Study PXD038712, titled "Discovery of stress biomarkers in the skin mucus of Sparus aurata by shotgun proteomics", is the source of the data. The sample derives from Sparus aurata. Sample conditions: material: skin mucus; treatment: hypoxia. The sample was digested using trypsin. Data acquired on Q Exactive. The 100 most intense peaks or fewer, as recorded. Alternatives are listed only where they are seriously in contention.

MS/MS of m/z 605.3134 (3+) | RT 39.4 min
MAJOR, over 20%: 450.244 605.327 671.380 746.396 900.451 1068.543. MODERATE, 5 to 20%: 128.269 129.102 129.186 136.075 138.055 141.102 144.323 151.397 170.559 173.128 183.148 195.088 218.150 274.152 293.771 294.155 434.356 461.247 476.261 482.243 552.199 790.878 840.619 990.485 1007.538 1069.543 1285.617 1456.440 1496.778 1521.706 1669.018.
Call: GHVVGPAQPAGGDPLTGGAR
How sure: 0.90
Formula: C77H124N26O25 | Calculated mass: 1812.9231 Da | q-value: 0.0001 | From protein: Phospholipase A2-activating protein (PLAA, A0A671YXC1) | Location: 456-475 | Precursor neutral mass: 1812.918 Da | Order taken from the database: G1-H2, V4-G5, A7-Q8, P9-A10, G11-D13, P14-L15, T16-R20
Peaks accounted for: 671.380 y7, 900.451 y10, 450.244 b5, 746.396 b8, 1068.543 y12, 294.155 b3, 195.088 b2, 461.247 y5, 1069.543 y12 isotope, 274.152 b6 2+